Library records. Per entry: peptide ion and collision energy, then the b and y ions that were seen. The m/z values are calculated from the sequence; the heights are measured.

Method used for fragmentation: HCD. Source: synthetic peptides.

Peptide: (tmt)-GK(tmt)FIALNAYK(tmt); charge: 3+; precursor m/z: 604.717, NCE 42
270.173|0.02 = y2++
287.192|0.09 = b1+
322.728|0.26 = b2++
376.276|0.85 = y1+
396.263|0.90 = b3++
452.805|1.00 = b4++
488.323|0.99 = b5++
539.339|0.45 = y2+
544.865|0.27 = b6++
601.887|0.48 = b7++
610.376|0.28 = y3+
637.405|0.19 = b8++
644.450|0.07 = b2+
718.937|0.02 = b9++
724.419|0.28 = y4+
791.518|0.14 = b3+
837.503|0.13 = y5+
904.602|0.11 = b4+
908.540|0.15 = y6+
975.639|0.09 = b5+
1021.624|0.04 = y7+
1088.723|0.04 = b6+
1168.693|0.03 = y8+
1202.766|0.05 = b7+
1273.803|0.01 = b8+

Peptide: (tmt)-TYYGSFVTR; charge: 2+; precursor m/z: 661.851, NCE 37
175.119|1.00 = y1+
276.167|0.09 = y2+
331.218|0.42 = b1+
375.235|0.06 = y3+
494.281|0.35 = b2+
522.303|0.04 = y4+
609.336|0.07 = y5+
657.345|0.22 = b3+
666.357|0.25 = y6+
714.366|0.34 = b4+
801.398|0.85 = b5+
829.420|0.37 = y7+
948.466|0.63 = b6+
992.484|0.40 = y8+
1047.535|0.18 = b7+
1148.583|0.25 = b8+

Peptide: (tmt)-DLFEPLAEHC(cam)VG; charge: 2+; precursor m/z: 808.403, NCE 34
335.138|0.10 = y3+
345.197|0.21 = b1+
458.281|0.18 = b2+
472.197|0.19 = y4+
601.240|0.02 = y5+
605.350|0.25 = b3+
641.337|0.32 = b9++
672.277|0.03 = y6+
721.353|0.18 = b10++
734.392|1.00 = b4+
770.887|0.03 = b11++
831.445|0.12 = b5+
882.414|0.05 = y8+
944.529|0.27 = b6+
1015.566|0.29 = b7+
1144.609|0.53 = b8+
1281.668|0.02 = b9+

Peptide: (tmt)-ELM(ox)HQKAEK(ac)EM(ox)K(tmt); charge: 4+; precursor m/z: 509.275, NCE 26
262.159|0.32 = y2++
326.681|0.15 = y3++
376.276|1.00 = y1+
411.733|0.33 = y4++
461.582|0.15 = b9+++
476.255|0.11 = y5++
504.596|0.24 = b10+++
506.776|0.17 = b6++
511.773|0.06 = y6++
523.311|0.79 = y2+
542.295|0.18 = b7++
553.607|0.19 = b11+++
575.821|0.05 = y7++
606.816|0.65 = b8++
652.354|0.40 = y3+
691.869|0.27 = b9++
756.391|0.29 = b4+

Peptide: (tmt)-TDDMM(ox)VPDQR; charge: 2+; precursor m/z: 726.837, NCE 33
175.119|0.07 = y1+
303.178|1.00 = y2+
331.218|0.03 = b1+
446.245|0.10 = b2+
515.257|0.05 = y4+
561.272|0.22 = b3+
614.326|0.02 = y5+
692.312|0.08 = b4+
839.348|0.07 = b5+
892.402|0.06 = y7+
938.416|0.07 = b6+
1007.428|0.03 = y8+
1122.455|0.01 = y9+
1150.496|0.14 = b8+

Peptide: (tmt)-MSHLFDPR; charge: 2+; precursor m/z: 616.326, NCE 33
175.119|0.13 = y1+
272.172|1.00 = y2+
361.211|0.03 = b1+
448.243|0.03 = b2+
585.302|0.07 = b3+
698.386|0.06 = b4+
845.454|0.03 = b5+
960.481|0.35 = b6+